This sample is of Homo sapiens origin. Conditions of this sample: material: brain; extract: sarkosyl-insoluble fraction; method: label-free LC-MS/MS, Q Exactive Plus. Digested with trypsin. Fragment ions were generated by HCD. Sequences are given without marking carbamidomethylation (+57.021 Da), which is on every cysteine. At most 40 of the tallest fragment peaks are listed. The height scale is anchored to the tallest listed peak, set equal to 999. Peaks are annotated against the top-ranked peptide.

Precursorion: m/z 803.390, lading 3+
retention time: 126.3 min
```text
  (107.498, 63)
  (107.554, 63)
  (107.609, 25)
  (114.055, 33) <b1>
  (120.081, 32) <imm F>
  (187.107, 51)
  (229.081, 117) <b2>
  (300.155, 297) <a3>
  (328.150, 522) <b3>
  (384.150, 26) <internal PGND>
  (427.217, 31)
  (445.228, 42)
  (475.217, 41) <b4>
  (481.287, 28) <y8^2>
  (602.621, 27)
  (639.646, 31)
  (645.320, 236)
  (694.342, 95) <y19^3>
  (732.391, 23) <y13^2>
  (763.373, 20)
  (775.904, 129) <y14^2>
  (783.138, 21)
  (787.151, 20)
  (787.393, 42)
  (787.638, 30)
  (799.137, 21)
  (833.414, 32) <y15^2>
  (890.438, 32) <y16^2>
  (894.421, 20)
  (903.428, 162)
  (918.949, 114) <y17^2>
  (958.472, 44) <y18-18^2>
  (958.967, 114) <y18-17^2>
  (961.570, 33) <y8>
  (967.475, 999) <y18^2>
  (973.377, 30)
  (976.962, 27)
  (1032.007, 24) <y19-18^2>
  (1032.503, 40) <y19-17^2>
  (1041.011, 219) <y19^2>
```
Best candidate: (ac)-ADVFPGNDSTASQDVANRFARK
Conf.: 0.90
Alternatives: none in contention
Modifications: acetylation on the N-terminus; Chemical formula: C102H158N32O36; Calculated monoisotopic mass: 2407.1516 Da; Cleavages seen: 10 of 21; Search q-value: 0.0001; Taxon: Homo sapiens; Precursor neutral mass: 2407.148 Da